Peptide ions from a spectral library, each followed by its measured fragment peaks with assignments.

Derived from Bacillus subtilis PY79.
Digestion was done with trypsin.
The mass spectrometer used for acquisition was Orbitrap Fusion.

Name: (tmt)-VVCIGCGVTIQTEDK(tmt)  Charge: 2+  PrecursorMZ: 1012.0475
[110.071] 3;
[136.076] 2;
[150.095] 3;
[150.119] 5;
[175.120] 1;
[176.160] 6;
[188.160] 4;
[230.171] 54 "intact tag";
[248.181] 7;
[259.266] 100;
[301.245] 13 "a1";
[315.264] 1;
[328.255] 1;
[329.240] 19 "b1";
[376.277] 24 "y1";
[400.314] 2 "a2";
[428.309] 7 "b2";
[432.139] 2;
[491.306] 6 "y2";
[497.330] 5;
[531.205] 2;
[620.347] 3 "y3";
[721.396] 7 "y4";
[774.428] 3;
[785.439] 2;
[802.416] 1;
[803.428] 2;
[804.417] 2;
[831.445] 1 "y5-H2O";
[832.443] 4;
[849.455] 4 "y5";
[857.375] 1;
[859.443] 4;
[860.443] 8;
[881.386] 1;
[930.517] 3;
[931.522] 7;
[951.956] 1;
[958.500] 2;
[959.517] 8;
[962.541] 2 "y6";
[998.052] 1;
[999.340] 1;
[1017.561] 2;
[1033.562] 1;
[1041.562] 2;
[1042.548] 3;
[1059.559] 4;
[1060.558] 6;
[1063.590] 4 "y7";
[1094.898] 1;
[1146.656] 2;
[1163.645] 1;
[1174.638] 2;
[1252.765] 1;
[1302.717] 2 "b11";
[1647.808] 2;
[1864.963] 4
P(correct): 0.99

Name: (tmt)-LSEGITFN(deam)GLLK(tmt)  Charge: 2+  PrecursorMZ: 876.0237
[101.071] 1;
[110.072] 6;
[120.081] 3 "Imm-F";
[136.076] 3;
[143.118] 3;
[155.082] 1;
[175.119] 2;
[176.160] 4;
[178.235] 3;
[188.160] 4;
[201.124] 1;
[214.119] 1;
[230.171] 37 "intact tag";
[233.129] 1;
[242.187] 1;
[244.093] 1;
[248.181] 11;
[259.273] 100;
[274.104] 1 "internal SEG";
[286.141] 1 "internal N(deam)GL";
[315.260] 7 "a1";
[329.147] 1;
[343.255] 8 "b1";
[376.277] 16 "y1";
[400.276] 1;
[430.288] 4 "b2";
[473.330] 1;
[487.308] 2;
[489.361] 7 "y2";
[531.335] 4 "a3";
[559.330] 7 "b3";
[597.266] 1;
[602.444] 2 "y3";
[616.352] 13 "b4";
[653.323] 1;
[659.467] 22 "y4";
[701.440] 6 "a5";
[729.436] 6 "b5";
[774.494] 7 "y5";
[786.463] 1;
[802.487] 1 "a6";
[812.471] 2 "b6-H2O";
[830.485] 7 "b6";
[921.562] 4 "y6";
[949.563] 2 "a7";
[959.542] 1 "b7-H2O";
[977.551] 3 "b7";
[995.564] 1;
[1022.609] 4 "y7";
[1092.578] 11 "b8";
[1149.600] 3 "b9";
[1192.712] 1 "y9";
[1234.688] 1 "a10";
[1262.685] 1 "b10";
[1592.902] 3;
[1751.035] 12 "p"
P(correct): 0.99